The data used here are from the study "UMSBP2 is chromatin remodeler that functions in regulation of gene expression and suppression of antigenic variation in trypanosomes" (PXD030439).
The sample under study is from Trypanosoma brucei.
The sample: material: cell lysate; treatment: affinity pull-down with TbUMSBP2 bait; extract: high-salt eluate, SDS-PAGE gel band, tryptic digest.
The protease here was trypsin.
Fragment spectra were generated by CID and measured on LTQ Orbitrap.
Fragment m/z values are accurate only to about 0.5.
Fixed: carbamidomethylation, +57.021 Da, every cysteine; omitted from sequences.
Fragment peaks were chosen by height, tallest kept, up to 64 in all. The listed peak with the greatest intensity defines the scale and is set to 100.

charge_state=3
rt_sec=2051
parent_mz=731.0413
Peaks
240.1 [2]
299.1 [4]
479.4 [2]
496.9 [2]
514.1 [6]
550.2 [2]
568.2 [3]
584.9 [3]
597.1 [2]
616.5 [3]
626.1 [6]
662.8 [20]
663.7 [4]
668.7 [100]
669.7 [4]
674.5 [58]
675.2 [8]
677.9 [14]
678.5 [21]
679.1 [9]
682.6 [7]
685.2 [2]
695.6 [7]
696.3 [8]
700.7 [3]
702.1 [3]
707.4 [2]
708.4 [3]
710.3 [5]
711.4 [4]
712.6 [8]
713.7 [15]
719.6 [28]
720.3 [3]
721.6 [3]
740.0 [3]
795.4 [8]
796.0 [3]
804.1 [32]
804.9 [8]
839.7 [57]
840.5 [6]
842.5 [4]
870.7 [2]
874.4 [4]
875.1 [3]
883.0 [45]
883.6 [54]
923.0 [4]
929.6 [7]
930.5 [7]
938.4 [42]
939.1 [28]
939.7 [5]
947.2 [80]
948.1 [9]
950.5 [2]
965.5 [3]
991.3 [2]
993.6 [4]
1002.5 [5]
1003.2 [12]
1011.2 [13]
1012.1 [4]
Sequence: GLQQSAQDIGEVSFDAIREK
Match confidence: confident
PTMs: none | Elemental formula: C93H151N27O34 | Precursor error: +4.7 ppm | Share of listed intensity explained: 38% | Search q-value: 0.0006 | Organism: Trypanosoma brucei | Residues the ladder does not order: G1-L2, D8-V12, S13-D15, A16-K20
Peak assignments: 947.2 is y(17)(2+), 674.5 is y(18)(3+), 839.7 is y(15)(2+), 883.0 is y(16)(2+), 804.1 is y(14)(2+), 1011.2 is y(18)(2+), 696.3 is b(7)-NH3, 514.1 is b(5), 299.1 is b(3), 740.0 is y(13)(2+), 616.5 is y(5), 965.5 is y(8), 568.2 is b(6)-NH3